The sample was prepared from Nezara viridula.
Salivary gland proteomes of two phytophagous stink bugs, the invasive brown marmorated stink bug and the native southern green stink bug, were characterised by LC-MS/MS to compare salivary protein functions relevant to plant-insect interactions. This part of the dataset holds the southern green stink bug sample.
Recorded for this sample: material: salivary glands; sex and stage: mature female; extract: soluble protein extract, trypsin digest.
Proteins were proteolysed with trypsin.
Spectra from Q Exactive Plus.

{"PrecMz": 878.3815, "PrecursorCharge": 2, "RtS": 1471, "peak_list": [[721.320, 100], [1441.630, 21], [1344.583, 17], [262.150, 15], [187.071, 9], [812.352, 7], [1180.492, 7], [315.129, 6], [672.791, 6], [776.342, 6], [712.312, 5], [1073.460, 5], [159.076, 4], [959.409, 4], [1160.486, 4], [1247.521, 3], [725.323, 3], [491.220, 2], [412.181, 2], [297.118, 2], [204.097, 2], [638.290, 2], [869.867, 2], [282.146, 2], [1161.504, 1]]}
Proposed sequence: GEQPPSSNFSSFNDSR
P(correct): 99%
PTMs: none
Formula: C73H106N22O29
Mass error: -0.7 ppm
Explained intensity: 96%
Bond coverage: 12 of 15
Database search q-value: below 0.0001
Source protein: RNA helicase (NEZAVI_LOCUS8454, A0A9P0HBF6)
Location: 46-61
Order taken from the database: G1-E2, N13-D14, S15-R16
Annotated peaks: 159.076 a2, 187.071 b2, 262.150 y2, 282.146 int(PPS), 297.118 b3-H2O, 315.129 b3, 412.181 b4, 491.220 y4, 638.290 y5, 672.791 y12 2+, 712.312 y13-H2O 2+, 721.320 y13 2+, 725.323 y6, 776.342 y14-H2O 2+, 812.352 y7, 869.867 p-NH3 2+, 959.409 y8, 1073.460 y9, 1160.486 y10, 1247.521 y11, 1344.583 y12, 1441.630 y13